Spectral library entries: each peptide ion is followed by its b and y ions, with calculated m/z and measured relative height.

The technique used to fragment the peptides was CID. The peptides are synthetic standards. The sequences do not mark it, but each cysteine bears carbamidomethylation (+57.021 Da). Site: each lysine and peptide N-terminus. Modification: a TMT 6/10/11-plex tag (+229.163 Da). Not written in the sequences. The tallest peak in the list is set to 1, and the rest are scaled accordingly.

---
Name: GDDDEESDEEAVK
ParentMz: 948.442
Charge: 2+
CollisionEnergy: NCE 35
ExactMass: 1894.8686
x: [376.276, 402.219, 475.344, 517.246, 546.381, 632.273, 675.424, 761.315, 804.466, 805.349, 890.358, 919.493, 977.390, 1006.525, 1092.417, 1135.568, 1221.459, 1264.611, 1350.502, 1379.638, 1421.539, 1494.665, 1520.607]
int: [0.375, 0.047, 0.047, 0.422, 0.203, 0.375, 0.344, 0.312, 0.781, 0.172, 0.531, 0.031, 0.047, 0.328, 1.000, 0.125, 0.234, 0.344, 0.344, 0.328, 0.125, 0.125, 0.266]
annotation: ["y_1", "b_2", "y_2", "b_3", "y_3", "b_4", "y_4", "b_5", "y_5", "y_12^2", "b_6", "y_6", "b_7", "y_7", "b_8", "y_8", "b_9", "y_9", "b_10", "y_10", "b_11", "y_11", "b_12"]

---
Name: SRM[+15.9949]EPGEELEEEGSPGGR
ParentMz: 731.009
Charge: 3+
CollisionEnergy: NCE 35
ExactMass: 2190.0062
x: [375.194, 386.215, 516.753, 530.268, 581.274, 659.311, 702.337, 766.859, 788.353, 831.380, 903.456, 917.396, 1030.480, 1442.639]
int: [0.667, 0.667, 0.667, 1.000, 1.000, 1.000, 1.000, 0.667, 1.000, 1.000, 0.667, 0.333, 0.333, 0.333]
annotation: ["b_4^2", "y_4", "b_7^2", "y_6", "b_8^2", "y_7", "b_10^2", "b_11^2", "y_8", "b_12^2", "b_6", "y_9", "y_10", "y_14"]

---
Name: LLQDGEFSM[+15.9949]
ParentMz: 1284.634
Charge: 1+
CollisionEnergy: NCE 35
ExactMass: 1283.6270
x: [456.338, 584.397, 699.424, 701.245, 756.445, 829.303, 885.488, 942.387, 1032.556, 1119.588]
int: [0.070, 0.140, 1.000, 0.010, 0.060, 0.020, 0.470, 0.070, 0.490, 0.470]
annotation: ["b_2", "b_3", "b_4", "y_6", "b_5", "y_7", "b_6", "y_8", "b_7", "b_8"]

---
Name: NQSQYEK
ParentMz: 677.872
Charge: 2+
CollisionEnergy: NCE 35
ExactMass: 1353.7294
x: [344.213, 376.276, 398.724, 472.272, 505.318, 506.269, 559.304, 668.382, 687.362, 796.440, 850.426, 883.472, 979.468, 1011.531]
int: [0.103, 0.238, 0.017, 0.107, 0.121, 0.017, 0.138, 1.000, 0.069, 0.069, 0.128, 0.176, 0.345, 0.093]
annotation: ["b_1", "y_1", "y_4^2", "b_2", "y_2", "y_6^2", "b_3", "y_3", "b_4", "y_4", "b_5", "y_5", "b_6", "y_6"]

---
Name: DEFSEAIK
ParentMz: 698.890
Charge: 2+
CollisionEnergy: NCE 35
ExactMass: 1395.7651
x: [345.197, 376.276, 462.274, 474.240, 489.360, 526.795, 560.397, 621.308, 689.440, 708.340, 776.472, 837.383, 908.420, 923.540, 1021.504, 1052.583]
int: [0.800, 1.000, 0.020, 0.800, 0.400, 0.070, 0.870, 0.660, 0.560, 0.150, 0.620, 0.770, 0.770, 0.730, 0.640, 0.540]
annotation: ["b_1", "y_1", "y_6^2", "b_2", "y_2", "y_7^2", "y_3", "b_3", "y_4", "b_4", "y_5", "b_5", "b_6", "y_6", "b_7", "y_7"]

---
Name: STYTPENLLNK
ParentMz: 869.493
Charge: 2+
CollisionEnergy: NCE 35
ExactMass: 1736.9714
x: [317.202, 376.276, 418.250, 490.319, 579.340, 581.313, 603.403, 682.361, 716.487, 830.530, 908.456, 959.572, 1022.499, 1056.625, 1135.583, 1157.673, 1248.667, 1320.736, 1362.710, 1421.784]
int: [0.060, 0.150, 0.100, 0.190, 0.010, 0.270, 0.180, 0.600, 0.100, 0.200, 0.110, 0.030, 0.100, 1.000, 0.160, 0.250, 0.140, 0.120, 0.140, 0.100]
annotation: ["b_1", "y_1", "b_2", "y_2", "y_8^2", "b_3", "y_3", "b_4", "y_4", "y_5", "b_6", "y_6", "b_7", "y_7", "b_8", "y_8", "b_9", "y_9", "b_10", "y_10"]

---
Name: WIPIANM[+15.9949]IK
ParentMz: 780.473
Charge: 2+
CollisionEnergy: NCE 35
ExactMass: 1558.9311
x: [376.276, 416.250, 489.360, 529.334, 739.470, 750.438, 821.475, 1031.612, 1144.696, 1184.670]
int: [0.111, 0.389, 0.056, 0.833, 0.167, 0.111, 0.056, 1.000, 0.111, 0.056]
annotation: ["y_1", "b_1", "y_2", "b_2", "b_4", "y_4", "y_5", "y_7", "y_8", "b_8"]

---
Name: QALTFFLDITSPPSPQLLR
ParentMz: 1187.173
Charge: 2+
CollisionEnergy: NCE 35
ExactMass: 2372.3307
x: [358.229, 401.287, 429.266, 542.350, 626.398, 643.398, 713.430, 718.909, 790.466, 810.483, 907.536, 937.534, 994.568, 1050.619, 1095.616, 1165.646, 1208.700, 1278.729, 1323.727, 1379.777, 1436.811, 1466.809, 1583.879, 1730.948, 1747.947, 1831.995, 1945.079]
int: [0.070, 0.030, 0.120, 0.200, 0.090, 0.160, 0.020, 0.020, 0.180, 0.060, 1.000, 0.270, 0.270, 0.200, 0.330, 0.640, 0.610, 0.270, 0.270, 0.180, 0.220, 0.210, 0.280, 0.190, 0.030, 0.210, 0.040]
annotation: ["b_1", "y_3", "b_2", "b_3", "y_5", "b_4", "y_6", "y_13^2", "b_5", "y_7", "y_8", "b_6", "y_9", "b_7", "y_10", "b_8", "y_11", "b_9", "y_12", "b_10", "y_13", "b_11", "y_14", "y_15", "b_14", "y_16", "y_17"]

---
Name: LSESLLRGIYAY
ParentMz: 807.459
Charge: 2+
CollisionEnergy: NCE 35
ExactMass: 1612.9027
x: [253.118, 343.254, 371.698, 416.182, 430.286, 514.819, 529.266, 543.329, 559.329, 586.287, 599.871, 636.335, 646.361, 681.403, 716.922, 742.388, 759.445, 855.472, 872.529, 968.556, 1028.630, 1055.588, 1085.652, 1184.631, 1198.736, 1271.663, 1361.799, 1432.836]
int: [0.020, 0.160, 0.010, 0.020, 0.090, 0.240, 0.030, 0.140, 0.250, 0.260, 0.210, 0.010, 0.140, 0.850, 1.000, 0.100, 0.240, 0.100, 0.190, 0.080, 0.060, 0.360, 0.020, 0.110, 0.080, 0.480, 0.030, 0.010]
annotation: ["y_2", "b_1", "y_6^2", "y_3", "b_2", "b_7^2", "y_4", "b_8^2", "b_3", "y_5", "b_9^2", "y_11^2", "b_4", "b_10^2", "b_11^2", "y_6", "b_5", "y_7", "b_6", "y_8", "b_7", "y_9", "b_8", "y_10", "b_9", "y_11", "b_10", "b_11"]

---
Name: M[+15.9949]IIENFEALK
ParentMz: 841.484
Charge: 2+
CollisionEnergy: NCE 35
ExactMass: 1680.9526
x: [376.276, 377.206, 475.779, 489.360, 490.290, 540.300, 560.397, 596.842, 603.374, 689.440, 732.416, 836.508, 846.459, 950.551, 993.528, 1079.593, 1122.570, 1192.677, 1193.607, 1305.762, 1306.691]
int: [0.900, 0.410, 0.010, 0.430, 0.380, 0.040, 1.000, 0.020, 0.350, 0.480, 0.490, 0.080, 0.060, 0.800, 0.210, 0.810, 0.440, 0.680, 0.650, 0.550, 0.740]
annotation: ["y_1", "b_1", "y_6^2", "y_2", "b_2", "y_7^2", "y_3", "y_8^2", "b_3", "y_4", "b_4", "y_5", "b_5", "y_6", "b_6", "y_7", "b_7", "y_8", "b_8", "y_9", "b_9"]